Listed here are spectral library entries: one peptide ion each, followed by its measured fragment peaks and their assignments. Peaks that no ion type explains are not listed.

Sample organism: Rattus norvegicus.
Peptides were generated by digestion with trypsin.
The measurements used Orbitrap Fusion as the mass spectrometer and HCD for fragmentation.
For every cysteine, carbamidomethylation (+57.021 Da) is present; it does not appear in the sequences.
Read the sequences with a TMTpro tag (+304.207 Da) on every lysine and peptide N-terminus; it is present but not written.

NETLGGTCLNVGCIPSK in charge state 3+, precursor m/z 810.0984
186.124 4 int NV-CO
214.118 6 int NV
218.059 5 int GC
305.214 6 cleaved tag
318.206 12 y3²⁺
388.165 7 int CLN
419.257 5 b1
451.320 23 y1
538.352 18 y2
548.300 9 b2
631.337 4 b3-H2O
635.404 100 y3
649.347 19 b3
744.421 4 b4-H2O
748.489 6 y4
762.431 22 b4
819.453 13 b5
876.475 8 b6
959.511 6 b7-H2O
965.540 9 y6
977.522 12 b7
1109.558 4 a8
1137.553 8 b8
1250.637 4 b9
1364.679 4 b10
Estimated confidence: 0.99